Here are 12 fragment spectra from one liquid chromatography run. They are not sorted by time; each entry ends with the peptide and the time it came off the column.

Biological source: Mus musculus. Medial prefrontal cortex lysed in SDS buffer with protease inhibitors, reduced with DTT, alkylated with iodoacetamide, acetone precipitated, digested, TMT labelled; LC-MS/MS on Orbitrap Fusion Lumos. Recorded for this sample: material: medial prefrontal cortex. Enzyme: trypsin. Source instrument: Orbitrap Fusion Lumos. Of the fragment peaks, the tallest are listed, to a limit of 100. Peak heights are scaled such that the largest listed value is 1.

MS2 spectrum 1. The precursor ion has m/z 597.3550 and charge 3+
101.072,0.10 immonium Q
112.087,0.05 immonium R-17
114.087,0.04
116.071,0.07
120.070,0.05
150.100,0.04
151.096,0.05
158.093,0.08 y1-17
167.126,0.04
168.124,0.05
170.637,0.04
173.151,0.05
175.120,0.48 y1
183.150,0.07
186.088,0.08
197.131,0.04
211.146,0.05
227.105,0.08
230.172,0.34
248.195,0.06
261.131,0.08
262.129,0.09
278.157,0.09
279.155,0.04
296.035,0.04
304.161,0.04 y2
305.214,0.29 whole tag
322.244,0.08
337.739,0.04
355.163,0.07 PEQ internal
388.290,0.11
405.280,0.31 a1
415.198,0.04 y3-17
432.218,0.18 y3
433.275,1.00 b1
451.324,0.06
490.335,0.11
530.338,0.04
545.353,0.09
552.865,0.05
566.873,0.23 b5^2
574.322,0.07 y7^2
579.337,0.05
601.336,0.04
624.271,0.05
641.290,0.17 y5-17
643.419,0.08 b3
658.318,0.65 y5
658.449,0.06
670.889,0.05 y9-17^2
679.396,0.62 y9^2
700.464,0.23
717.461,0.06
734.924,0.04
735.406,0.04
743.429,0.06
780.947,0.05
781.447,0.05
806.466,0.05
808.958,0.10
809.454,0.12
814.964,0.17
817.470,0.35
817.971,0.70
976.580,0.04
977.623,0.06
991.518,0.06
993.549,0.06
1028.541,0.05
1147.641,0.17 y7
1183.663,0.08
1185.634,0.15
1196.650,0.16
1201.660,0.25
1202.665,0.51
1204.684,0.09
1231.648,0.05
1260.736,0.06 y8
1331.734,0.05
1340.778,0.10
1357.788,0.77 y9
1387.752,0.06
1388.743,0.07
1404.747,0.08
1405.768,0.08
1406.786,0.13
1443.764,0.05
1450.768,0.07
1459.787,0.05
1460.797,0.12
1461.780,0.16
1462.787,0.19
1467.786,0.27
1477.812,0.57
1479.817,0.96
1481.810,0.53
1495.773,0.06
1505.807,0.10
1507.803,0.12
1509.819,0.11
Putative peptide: (tmtpro)-QPLGK(tmtpro)PEQER
Probability: 99%
Other possibilities: none
Retention time: 22.9 min

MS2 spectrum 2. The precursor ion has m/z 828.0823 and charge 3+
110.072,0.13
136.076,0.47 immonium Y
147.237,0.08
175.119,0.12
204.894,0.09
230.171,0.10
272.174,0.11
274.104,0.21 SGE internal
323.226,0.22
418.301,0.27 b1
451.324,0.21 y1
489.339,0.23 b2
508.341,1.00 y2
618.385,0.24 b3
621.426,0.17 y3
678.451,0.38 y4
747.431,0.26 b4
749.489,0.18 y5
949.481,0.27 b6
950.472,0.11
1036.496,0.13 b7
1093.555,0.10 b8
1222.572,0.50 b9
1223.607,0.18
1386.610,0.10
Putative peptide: (tmtpro)-IAEESDSGEYSC(cam)TAGIGK(tmtpro)
Probability: 99%
Other possibilities: none
Retention time: 34.8 min

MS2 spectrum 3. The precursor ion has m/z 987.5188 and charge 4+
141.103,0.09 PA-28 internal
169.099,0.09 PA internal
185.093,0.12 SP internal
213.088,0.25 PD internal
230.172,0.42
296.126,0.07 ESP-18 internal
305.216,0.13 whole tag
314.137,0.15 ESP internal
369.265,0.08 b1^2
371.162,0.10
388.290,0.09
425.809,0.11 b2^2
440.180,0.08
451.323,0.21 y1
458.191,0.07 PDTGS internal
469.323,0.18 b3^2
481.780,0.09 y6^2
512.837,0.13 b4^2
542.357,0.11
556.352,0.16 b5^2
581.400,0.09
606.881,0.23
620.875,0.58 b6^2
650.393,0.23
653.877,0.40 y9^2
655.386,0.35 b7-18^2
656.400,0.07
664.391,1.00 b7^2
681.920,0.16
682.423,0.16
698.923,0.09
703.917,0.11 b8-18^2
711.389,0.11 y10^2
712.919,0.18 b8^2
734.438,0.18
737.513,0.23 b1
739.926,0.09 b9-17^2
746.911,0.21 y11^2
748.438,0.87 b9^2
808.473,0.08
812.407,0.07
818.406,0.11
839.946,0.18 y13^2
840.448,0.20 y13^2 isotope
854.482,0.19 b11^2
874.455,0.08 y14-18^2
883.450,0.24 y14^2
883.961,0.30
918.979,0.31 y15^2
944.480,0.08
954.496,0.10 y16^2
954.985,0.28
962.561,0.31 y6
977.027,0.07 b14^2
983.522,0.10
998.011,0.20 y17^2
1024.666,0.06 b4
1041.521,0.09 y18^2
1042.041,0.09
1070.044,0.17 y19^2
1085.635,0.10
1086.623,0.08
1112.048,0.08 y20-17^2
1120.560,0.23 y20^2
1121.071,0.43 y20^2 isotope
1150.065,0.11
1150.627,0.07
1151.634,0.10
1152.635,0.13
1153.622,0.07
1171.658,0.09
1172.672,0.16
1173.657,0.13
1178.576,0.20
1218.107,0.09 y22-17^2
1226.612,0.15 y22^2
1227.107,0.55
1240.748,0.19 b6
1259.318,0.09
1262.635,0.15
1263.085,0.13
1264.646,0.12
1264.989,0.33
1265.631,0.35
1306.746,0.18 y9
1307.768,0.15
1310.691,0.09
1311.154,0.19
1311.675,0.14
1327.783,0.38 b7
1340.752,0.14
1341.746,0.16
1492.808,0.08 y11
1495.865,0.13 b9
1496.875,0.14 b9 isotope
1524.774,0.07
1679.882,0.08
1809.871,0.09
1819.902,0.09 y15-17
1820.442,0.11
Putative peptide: (tmtpro)-K(tmtpro)LSSSESPAPDTGSSAASGEADTSRPGTQQK(tmtpro)
Probability: 99%
Other possibilities: none
Retention time: 23.3 min

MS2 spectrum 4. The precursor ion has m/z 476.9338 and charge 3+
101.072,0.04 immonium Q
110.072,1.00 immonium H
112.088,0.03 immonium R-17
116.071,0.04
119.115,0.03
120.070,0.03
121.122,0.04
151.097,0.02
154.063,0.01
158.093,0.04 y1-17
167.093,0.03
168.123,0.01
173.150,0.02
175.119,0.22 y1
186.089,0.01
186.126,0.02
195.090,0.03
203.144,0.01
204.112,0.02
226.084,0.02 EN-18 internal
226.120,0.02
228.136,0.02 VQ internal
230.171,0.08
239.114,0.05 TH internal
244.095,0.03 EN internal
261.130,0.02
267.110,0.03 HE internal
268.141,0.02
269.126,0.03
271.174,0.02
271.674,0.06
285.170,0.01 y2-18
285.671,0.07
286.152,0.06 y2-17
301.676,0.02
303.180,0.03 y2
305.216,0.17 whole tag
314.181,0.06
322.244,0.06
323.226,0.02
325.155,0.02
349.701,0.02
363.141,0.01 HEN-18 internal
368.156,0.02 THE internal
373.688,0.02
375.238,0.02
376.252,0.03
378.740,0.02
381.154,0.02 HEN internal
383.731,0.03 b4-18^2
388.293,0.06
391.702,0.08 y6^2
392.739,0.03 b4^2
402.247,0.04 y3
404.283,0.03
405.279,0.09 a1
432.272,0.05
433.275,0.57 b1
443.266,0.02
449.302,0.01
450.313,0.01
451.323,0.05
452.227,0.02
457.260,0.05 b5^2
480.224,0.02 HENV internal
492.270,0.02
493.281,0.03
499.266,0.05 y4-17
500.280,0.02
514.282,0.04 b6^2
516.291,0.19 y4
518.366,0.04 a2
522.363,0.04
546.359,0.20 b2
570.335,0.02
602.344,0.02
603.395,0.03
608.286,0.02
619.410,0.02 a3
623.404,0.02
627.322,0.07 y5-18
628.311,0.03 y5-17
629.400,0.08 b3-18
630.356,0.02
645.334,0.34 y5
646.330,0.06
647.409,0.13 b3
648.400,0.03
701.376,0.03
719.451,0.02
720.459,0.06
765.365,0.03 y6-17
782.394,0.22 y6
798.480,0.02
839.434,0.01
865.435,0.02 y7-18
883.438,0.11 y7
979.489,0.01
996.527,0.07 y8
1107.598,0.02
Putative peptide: (tmtpro)-QLTHENVQR
Probability: 90%
Other possibilities: none
Retention time: 19.8 min

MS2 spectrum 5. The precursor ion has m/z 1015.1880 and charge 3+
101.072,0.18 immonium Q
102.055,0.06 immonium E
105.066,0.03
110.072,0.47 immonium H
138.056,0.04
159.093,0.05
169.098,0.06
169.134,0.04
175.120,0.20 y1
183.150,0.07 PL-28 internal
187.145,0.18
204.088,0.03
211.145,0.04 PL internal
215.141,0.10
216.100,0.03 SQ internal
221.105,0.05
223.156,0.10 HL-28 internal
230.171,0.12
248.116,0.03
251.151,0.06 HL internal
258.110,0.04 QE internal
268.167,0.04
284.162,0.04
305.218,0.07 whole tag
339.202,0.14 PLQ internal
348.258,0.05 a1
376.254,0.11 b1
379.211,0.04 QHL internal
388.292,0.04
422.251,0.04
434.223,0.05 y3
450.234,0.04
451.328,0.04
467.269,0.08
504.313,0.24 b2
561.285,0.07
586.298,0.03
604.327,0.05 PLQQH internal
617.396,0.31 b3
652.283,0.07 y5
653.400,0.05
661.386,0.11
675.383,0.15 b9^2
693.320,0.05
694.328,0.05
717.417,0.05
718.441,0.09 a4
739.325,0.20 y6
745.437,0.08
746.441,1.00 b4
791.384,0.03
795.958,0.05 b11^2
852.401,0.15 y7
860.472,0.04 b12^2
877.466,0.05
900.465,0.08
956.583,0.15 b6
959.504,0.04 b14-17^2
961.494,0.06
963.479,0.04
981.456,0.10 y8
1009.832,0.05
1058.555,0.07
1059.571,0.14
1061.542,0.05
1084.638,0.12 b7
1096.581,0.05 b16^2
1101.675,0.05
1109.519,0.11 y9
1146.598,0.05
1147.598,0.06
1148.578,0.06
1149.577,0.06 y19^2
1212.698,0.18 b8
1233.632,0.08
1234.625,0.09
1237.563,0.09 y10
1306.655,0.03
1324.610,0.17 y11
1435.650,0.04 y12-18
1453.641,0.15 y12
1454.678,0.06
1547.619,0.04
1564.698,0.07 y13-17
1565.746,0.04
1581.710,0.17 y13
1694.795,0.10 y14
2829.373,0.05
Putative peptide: (tmtpro)-AQLEPLQQHLQESQQEISSMQMR
Probability: 99%
Other possibilities: none
Retention time: 44.2 min

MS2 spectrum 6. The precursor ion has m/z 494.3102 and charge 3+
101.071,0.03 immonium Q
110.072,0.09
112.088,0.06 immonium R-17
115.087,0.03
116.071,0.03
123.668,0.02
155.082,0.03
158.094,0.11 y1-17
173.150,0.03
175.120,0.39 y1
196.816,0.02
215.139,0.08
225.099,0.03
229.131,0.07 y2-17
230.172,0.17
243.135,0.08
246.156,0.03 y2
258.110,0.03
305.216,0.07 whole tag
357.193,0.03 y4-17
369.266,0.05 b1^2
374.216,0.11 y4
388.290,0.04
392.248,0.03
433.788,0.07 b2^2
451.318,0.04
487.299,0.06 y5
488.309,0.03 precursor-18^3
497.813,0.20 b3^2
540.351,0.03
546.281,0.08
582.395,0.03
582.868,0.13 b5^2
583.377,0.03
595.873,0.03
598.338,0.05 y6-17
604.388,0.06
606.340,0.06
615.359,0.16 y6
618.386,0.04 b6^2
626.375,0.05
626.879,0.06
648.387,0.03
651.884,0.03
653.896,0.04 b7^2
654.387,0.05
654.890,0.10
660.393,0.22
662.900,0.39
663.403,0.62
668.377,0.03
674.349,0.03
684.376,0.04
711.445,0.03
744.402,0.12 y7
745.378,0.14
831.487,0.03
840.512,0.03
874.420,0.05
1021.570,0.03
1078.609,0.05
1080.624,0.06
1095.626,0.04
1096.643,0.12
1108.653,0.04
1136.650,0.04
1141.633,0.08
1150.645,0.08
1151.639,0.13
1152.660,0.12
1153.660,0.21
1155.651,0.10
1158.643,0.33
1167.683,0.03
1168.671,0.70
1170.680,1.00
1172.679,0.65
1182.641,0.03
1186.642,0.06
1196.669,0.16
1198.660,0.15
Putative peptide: (tmtpro)-K(tmtpro)EQIGAAR
Probability: 99%
Other possibilities: none
Retention time: 21.5 min

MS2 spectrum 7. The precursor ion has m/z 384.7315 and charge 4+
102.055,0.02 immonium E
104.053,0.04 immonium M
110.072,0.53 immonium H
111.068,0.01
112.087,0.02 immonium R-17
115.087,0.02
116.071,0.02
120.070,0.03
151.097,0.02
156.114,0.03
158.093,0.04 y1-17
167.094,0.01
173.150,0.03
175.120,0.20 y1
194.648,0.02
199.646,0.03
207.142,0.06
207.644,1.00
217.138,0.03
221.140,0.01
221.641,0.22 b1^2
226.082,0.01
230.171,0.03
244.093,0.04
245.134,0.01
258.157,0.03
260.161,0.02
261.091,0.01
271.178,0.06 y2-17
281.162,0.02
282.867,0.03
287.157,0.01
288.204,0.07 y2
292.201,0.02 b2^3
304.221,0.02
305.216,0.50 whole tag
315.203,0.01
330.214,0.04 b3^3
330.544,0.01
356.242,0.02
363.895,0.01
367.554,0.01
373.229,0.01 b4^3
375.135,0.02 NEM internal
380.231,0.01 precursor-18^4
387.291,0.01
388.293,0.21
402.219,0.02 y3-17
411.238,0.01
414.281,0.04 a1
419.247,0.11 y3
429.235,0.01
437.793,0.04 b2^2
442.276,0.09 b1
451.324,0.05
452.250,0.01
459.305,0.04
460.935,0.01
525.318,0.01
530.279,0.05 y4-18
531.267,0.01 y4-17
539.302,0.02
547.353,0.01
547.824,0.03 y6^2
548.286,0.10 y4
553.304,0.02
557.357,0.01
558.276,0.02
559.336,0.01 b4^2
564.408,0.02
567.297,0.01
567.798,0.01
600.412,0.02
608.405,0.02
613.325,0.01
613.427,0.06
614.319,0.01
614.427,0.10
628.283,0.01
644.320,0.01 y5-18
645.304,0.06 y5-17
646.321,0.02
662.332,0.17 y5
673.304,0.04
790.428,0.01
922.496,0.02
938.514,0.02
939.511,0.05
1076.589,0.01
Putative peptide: (tmtpro)-HK(tmtpro)NEMLR
Probability: 99%
Other possibilities: none
Retention time: 20.2 min

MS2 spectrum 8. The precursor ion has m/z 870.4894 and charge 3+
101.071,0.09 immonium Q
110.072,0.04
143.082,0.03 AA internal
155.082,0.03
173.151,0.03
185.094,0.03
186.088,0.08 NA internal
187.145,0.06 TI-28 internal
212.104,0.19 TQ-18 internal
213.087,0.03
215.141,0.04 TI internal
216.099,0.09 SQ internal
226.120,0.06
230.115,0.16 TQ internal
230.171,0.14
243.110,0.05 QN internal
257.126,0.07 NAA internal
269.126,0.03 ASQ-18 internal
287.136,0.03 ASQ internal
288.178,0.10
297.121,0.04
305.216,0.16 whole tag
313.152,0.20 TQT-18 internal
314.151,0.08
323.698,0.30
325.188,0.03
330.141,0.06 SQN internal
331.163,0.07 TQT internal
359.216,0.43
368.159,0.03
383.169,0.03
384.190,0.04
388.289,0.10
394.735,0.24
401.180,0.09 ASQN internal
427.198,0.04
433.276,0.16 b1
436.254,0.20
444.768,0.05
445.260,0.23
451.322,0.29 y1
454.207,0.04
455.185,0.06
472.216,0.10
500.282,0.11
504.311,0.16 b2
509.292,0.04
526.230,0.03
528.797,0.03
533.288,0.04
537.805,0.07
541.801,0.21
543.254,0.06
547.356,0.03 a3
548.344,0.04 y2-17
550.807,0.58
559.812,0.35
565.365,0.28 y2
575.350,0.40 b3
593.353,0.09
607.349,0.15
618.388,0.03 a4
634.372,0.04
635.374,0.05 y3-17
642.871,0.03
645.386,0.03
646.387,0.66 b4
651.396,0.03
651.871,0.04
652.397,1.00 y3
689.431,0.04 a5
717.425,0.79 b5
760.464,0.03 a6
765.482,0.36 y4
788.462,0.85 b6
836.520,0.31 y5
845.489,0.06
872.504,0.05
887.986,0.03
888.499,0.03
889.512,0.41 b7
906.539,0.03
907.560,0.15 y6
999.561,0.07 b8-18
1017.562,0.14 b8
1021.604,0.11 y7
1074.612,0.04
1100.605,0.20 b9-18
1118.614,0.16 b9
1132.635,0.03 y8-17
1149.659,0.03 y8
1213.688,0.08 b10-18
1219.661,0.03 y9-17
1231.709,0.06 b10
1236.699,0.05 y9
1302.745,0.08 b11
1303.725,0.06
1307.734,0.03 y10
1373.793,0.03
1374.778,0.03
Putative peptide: (tmtpro)-QAAAAATQTIAASQNAAISNK(tmtpro)
Probability: 99%
Other possibilities: none
Retention time: 37.1 min

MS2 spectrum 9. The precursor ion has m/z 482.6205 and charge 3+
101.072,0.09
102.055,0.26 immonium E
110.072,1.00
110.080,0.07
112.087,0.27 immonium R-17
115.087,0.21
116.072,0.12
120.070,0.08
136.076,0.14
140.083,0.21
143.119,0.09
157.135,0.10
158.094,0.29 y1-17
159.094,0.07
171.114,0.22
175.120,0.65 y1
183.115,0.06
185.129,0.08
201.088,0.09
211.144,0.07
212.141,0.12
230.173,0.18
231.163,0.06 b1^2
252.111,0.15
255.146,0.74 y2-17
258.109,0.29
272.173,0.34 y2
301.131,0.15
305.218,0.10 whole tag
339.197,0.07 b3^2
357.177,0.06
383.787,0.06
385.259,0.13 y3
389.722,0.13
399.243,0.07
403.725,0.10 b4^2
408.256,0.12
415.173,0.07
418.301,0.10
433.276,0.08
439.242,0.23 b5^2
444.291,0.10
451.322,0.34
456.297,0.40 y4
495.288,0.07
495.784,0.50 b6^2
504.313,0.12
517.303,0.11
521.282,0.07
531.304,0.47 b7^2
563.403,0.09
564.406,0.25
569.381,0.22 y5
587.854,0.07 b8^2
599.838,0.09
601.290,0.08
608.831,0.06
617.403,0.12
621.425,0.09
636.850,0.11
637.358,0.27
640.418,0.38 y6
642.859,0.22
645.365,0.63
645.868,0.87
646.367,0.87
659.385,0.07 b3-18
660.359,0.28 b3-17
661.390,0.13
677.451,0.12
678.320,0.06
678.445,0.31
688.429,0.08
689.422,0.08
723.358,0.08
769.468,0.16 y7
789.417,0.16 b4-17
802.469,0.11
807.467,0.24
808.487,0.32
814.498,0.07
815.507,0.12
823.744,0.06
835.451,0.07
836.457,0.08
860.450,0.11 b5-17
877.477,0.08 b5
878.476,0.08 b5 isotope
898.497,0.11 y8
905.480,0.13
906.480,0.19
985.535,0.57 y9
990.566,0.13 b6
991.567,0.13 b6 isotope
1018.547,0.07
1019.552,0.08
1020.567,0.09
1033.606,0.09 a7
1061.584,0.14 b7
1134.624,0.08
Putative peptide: (tmtpro)-RSEEALALPR
Probability: 99%
Other possibilities: none
Retention time: 26.3 min

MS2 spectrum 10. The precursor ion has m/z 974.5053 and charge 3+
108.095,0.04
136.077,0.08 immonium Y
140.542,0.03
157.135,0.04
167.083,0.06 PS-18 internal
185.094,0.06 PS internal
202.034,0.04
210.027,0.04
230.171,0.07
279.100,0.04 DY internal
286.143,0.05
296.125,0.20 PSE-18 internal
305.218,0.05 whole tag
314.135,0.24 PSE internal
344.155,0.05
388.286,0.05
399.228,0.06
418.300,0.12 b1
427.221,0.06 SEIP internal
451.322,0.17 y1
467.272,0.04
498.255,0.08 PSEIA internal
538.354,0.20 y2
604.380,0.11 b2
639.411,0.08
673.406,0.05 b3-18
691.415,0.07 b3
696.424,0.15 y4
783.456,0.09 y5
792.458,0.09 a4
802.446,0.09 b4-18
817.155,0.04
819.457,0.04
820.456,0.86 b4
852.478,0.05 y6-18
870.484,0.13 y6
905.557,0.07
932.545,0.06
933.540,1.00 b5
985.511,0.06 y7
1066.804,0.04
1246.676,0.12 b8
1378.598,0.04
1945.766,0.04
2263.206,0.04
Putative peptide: (tmtpro)-LWSEIPSEIAIDDYDSSGTSK(tmtpro)
Probability: 99%
Other possibilities: none
Retention time: 56.9 min

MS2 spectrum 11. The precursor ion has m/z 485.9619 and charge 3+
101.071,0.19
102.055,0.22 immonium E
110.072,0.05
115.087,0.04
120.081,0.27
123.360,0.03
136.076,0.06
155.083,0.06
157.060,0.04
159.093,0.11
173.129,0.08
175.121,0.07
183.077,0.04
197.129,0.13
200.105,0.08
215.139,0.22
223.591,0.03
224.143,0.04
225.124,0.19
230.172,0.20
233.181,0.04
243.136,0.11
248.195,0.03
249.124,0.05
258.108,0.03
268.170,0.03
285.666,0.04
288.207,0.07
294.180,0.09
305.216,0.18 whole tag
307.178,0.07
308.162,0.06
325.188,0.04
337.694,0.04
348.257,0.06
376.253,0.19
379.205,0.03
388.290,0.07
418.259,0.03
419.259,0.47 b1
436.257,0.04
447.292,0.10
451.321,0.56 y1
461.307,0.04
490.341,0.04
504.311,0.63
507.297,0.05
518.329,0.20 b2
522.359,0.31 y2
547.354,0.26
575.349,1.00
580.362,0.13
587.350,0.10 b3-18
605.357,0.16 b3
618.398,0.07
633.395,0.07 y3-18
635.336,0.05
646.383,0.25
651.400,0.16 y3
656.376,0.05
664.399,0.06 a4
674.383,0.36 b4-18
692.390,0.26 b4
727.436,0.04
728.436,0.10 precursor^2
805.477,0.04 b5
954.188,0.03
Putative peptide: (tmtpro)-NVSSLEAK(tmtpro)
Probability: 99%
Other possibilities: none
Retention time: 29.8 min

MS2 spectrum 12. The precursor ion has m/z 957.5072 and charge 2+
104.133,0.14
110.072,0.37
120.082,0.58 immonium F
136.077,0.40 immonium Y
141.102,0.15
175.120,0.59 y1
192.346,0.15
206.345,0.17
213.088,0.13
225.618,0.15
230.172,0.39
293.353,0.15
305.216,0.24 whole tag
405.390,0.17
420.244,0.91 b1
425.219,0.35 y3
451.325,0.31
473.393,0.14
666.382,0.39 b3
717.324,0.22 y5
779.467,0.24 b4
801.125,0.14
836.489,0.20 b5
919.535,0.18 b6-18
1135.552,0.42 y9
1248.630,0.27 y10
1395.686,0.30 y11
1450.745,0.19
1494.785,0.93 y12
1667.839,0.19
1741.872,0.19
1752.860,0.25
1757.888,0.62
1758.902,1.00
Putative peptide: (tmtpro)-DVFLGTFLYEYSR
Probability: 99%
Other possibilities: none
Retention time: 58.6 min